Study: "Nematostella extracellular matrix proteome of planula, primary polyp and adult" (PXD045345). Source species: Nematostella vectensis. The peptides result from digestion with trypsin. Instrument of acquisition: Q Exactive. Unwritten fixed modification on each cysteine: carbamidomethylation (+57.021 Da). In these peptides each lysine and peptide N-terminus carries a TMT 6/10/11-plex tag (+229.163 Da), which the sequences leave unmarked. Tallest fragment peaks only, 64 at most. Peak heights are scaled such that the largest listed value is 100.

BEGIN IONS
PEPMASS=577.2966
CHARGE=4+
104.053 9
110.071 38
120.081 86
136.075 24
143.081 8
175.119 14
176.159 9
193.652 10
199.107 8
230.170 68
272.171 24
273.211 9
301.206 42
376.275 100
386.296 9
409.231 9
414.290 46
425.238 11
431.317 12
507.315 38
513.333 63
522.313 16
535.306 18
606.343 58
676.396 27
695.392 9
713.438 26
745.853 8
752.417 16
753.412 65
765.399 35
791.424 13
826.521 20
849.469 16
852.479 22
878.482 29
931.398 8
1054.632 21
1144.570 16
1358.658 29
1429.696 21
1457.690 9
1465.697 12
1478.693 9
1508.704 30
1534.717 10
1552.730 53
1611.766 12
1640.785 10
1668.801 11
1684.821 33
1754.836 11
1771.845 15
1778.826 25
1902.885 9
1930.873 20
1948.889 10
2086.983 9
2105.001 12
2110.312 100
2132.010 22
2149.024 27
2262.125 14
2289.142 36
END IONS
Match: not identified